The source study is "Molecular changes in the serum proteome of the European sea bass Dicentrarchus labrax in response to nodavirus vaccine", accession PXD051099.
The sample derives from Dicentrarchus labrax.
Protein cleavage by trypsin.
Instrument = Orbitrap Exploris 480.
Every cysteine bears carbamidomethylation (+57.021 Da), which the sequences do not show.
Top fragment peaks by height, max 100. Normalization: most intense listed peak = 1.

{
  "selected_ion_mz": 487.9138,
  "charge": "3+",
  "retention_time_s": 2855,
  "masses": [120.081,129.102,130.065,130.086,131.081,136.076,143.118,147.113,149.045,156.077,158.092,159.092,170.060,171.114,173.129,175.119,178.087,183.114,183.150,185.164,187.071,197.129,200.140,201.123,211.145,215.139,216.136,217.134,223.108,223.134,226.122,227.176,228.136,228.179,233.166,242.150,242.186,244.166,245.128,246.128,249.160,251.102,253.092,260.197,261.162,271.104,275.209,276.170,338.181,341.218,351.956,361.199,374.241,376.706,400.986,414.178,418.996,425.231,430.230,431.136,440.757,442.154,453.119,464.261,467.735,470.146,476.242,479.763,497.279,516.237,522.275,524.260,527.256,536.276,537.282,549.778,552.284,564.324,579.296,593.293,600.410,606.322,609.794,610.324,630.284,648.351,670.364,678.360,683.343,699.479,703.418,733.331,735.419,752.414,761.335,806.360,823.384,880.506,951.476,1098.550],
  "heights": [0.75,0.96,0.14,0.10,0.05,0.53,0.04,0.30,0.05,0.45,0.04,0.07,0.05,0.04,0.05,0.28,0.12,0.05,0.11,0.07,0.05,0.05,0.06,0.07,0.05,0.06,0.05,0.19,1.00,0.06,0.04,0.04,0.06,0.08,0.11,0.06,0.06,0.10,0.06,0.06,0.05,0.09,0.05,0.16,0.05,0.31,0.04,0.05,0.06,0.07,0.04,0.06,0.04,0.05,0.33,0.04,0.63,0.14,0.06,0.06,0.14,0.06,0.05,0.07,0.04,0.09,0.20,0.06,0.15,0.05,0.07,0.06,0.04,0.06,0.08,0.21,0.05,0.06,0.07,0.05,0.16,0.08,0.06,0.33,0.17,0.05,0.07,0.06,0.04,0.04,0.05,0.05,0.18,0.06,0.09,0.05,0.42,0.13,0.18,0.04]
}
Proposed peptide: SYIFKGNQYWR 0.99
PTMs: none
Formula: C70H96N18O17
Calculated mass: 1460.7201 Da
Mass error: -0.4 ppm
Observed mass: 1460.720 Da
Assigned peaks:
120.081 Imm-F
136.076 Imm-Y
158.092 y1-NH3+
159.092 Imm-W
175.119 y1+
223.108 a2+
251.102 b2+
361.199 y2+
476.242 y7++
524.260 y3+
549.778 y8++
606.322 y9++
678.360 b6-H2O+
806.360 y6-NH3+
823.384 y6+
951.476 y7+
1098.550 y8+